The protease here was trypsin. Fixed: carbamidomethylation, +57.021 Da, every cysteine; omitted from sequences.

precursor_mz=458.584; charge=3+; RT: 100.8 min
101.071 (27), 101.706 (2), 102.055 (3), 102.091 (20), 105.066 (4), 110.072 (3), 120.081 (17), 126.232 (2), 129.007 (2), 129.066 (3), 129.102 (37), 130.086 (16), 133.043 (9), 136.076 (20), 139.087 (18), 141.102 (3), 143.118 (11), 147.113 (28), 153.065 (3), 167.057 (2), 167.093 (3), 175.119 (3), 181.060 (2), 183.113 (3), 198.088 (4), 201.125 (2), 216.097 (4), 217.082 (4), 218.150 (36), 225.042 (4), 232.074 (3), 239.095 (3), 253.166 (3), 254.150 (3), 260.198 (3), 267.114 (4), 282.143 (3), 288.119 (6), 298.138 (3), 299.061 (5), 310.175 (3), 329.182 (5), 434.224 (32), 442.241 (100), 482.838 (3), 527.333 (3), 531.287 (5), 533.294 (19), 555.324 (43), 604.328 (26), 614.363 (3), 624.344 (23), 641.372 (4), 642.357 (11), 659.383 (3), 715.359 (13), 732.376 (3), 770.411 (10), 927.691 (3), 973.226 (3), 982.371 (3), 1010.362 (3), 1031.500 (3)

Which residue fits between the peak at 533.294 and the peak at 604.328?
The match is alanine (A): gap 71.034, residue mass 71.037.

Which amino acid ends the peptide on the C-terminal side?
Lysine (K).

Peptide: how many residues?
The peptide is 13 residues long.

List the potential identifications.
RIGDLSQAVSEAK
Confidence in the match: 99%

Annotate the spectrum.
147.113 y1 +K | 218.150 y2 +A | 434.224 y4 +SE | 533.294 y5 +V | 604.328 y6 +A | 442.241 b4 | 555.324 b5 +L | 642.357 b6 +S | 770.411 b7 +Q | 129.102 y1-H2O | 130.086 y1-NH3 | 201.125 y2-NH3 | 329.182 y3-H2O | 715.359 y7-NH3 | 253.166 b2-NH3 | 624.344 b6-H2O | 527.333 a5 | 614.363 a6 | 198.088 int SQ-H2O | 216.097 int SQ | 217.082 int SE | 288.119 int SEA | 101.071 imm(Q) | 102.055 imm(E)

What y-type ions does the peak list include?
y1, y2, y4, y5 and y6.